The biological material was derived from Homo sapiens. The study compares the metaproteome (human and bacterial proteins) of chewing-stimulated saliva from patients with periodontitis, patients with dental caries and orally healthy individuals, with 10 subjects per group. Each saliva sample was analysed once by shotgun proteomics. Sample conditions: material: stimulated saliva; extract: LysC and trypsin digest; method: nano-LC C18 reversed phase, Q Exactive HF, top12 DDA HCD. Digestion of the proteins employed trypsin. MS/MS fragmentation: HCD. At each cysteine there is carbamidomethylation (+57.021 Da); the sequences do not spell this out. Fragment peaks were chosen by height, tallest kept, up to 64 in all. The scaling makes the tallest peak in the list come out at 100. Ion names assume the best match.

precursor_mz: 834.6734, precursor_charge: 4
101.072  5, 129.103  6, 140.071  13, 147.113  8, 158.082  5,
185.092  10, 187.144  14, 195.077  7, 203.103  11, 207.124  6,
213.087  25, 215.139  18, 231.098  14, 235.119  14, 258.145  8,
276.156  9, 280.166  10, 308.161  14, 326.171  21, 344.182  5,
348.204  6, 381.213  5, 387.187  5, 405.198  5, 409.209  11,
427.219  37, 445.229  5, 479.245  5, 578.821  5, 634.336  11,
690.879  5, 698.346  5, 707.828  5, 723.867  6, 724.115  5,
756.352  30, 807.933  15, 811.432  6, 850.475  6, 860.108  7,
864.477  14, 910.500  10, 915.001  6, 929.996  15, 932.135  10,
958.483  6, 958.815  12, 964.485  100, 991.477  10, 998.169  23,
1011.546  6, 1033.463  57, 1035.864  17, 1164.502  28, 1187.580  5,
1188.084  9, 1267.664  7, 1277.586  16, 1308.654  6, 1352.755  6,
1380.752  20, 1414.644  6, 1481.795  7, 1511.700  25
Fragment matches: 147.113 [y1 +K], 276.156 [y2 +E], 405.198 [y3 +E], 203.103 [y3 2+], 1033.463 [y9], 1164.502 [y10 +M], 1277.586 [y11 +L], 1414.644 [y12 +H], 707.828 [y12 2+], 1511.700 [y13 +P], 756.352 [y13 2+], 991.477 [y17 2+], 860.108 [y22 3+], 932.135 [y24 3+ +SE], 964.485 [y25 3+ +P], 998.169 [y26 3+ +T], 1035.864 [y27 3+ +L], 231.098 [b2 +ET], 344.182 [b3 +L], 445.229 [b4 +T], 129.103 [y1-H2O], 258.145 [y2-H2O], 387.187 [y3-H2O], 213.087 [b2-H2O], 326.171 [b3-H2O], 427.219 [b4-H2O], 185.092 [int. PS], 187.144 [int. TL-CO], 207.124 [int. PH-CO], 215.139 [int. TL], 235.119 [int. PH], 348.204 [int. LPH], 479.245 [int. PHLM], 698.346 [int. PSELRD], 101.072 [immonium Q]
Proposed peptide: ETLTPSELRDLVTQQLPHLMPSNCGLEEK (high)
Molecular formula: C142H235N39O49S2
Theoretical neutral mass: 3334.6537 Da
Precursor mass error: +3.2 ppm
Bonds covered: 14 of 28
Source protein: Protein S100-A14 (S100A14, Q9HCY8)
Species: Homo sapiens
Precursor neutral mass: 3334.664 Da